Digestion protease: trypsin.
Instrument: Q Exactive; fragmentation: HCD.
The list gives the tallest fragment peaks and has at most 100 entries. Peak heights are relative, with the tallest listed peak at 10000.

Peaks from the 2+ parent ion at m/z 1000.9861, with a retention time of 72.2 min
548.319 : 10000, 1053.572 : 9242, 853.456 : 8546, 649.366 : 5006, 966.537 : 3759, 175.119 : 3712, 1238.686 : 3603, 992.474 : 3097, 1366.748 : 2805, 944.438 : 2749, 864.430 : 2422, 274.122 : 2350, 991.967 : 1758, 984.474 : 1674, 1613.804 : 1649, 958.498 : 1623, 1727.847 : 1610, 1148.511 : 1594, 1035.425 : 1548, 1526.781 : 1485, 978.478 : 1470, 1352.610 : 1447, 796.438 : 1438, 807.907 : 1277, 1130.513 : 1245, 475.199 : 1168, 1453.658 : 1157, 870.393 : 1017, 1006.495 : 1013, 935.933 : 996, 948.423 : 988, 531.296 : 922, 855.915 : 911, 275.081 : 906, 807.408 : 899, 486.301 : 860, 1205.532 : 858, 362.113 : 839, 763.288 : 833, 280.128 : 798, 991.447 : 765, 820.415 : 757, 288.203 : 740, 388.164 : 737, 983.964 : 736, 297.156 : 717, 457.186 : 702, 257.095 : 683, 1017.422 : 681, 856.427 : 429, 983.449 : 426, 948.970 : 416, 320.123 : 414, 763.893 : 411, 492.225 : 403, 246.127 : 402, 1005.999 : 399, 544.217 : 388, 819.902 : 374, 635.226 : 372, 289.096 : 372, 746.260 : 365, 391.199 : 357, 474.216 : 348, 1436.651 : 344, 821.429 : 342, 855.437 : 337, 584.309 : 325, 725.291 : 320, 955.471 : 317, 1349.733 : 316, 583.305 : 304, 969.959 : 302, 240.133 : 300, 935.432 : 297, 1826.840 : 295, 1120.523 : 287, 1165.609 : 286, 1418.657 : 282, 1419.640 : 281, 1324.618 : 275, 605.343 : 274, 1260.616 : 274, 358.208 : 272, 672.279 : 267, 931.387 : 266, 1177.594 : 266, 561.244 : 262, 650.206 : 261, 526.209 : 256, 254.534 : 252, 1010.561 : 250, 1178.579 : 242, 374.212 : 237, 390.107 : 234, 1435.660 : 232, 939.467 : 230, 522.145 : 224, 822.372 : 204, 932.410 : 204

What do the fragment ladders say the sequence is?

For the precursor at m/z 1000.9861 in charge state 2+, the neutral mass is 1999.958 Da.

y series, C-terminal residue first, counted from water plus a proton (19.018):
y1 175.119: +156.101 = R
y2 288.203: +113.084 = L/I
y4 548.319: +260.116 = possibly L/I + M(+15.99), or P + Y
y5 649.366: +101.047 = T
y6 796.438: +147.072 = F
y7 853.456: +57.018 = G
y8 966.537: +113.081 = L/I
y9 1053.572: +87.035 = S
y10 1238.686: +185.114 = K(+57.02)
y11 1366.748: +128.062 = Q
y12 1526.781: +160.033 = C(+57.02)
y13 1613.804: +87.023 = S
y14 1727.847: +114.043 = N
The last y ion falls 273.12 short of MH+, which corresponds to possibly C(+57.02) + L/I, or S + W

b ions in order from the N-terminus, measured from a proton (1.007):
b2 274.122: +273.115 = possibly C(+57.02) + L/I, or S + W
b3 388.164: +114.042 = N
b4 475.199: +87.035 = S
b5 635.226: +160.027 = C(+57.02)
b6 763.288: +128.062 = Q
b ion 1035.425: +272.137 = residues not identified by this step
b ion 1148.511: +113.086 = L/I
b ion 1205.532: +57.021 = G
b ion 1352.610: +147.078 = F
b ion 1453.658: +101.048 = T
b ion 1826.840: +373.182 = residues not identified by this step
From the final b ion to the whole peptide (MH+ minus water): 156.11 = R

Sequence with mass gaps: [273.115]NSC(cam)QK(cam)SLGFT[260.116]LR. Mass does not tell L from I, so L stands for either.

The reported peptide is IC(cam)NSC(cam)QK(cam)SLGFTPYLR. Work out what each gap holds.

The gap of 273.115 is IC(cam), calculated 273.115.
The gap of 260.116 is PY, calculated 260.116.
Whole peptide: calculated 1999.961 Da, measured 1999.958.

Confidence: highly likely, 90%
Annotated peaks:
175.12 y1
246.13 a2
274.12 b2
275.08 C(cam)N internal
288.20 y2
289.10 C(cam)Q internal
362.11 C(cam)NS internal
388.16 b3
457.19 b4-H2O
475.20 b4
522.15 C(cam)NSC(cam) internal
531.30 y4-NH3
548.32 y4
561.24 SC(cam)QK(cam) internal
635.23 b5
649.37 y5
746.26 b6-NH3
763.29 b6
763.89 y12(2+)
796.44 y6
807.41 y13(2+)
807.91 y13(2+) iso1
853.46 y7
855.92 y14-NH3(2+)
864.43 y14(2+)
931.39 b7-NH3
935.43 y15-H2O(2+)
935.93 y15-NH3(2+)
944.44 y15(2+)
966.54 y8
992.47 prec-NH3(2+)
1017.42 b8-H2O
1035.43 b8
1053.57 y9
1120.52 a9
1130.51 b9-H2O
1148.51 b9
1205.53 b10
1238.69 y10
1324.62 a11
1349.73 y11-NH3
1352.61 b11
1366.75 y11
1435.66 b12-H2O
1453.66 b12
1526.78 y12
1613.80 y13
1727.85 y14
1826.84 b15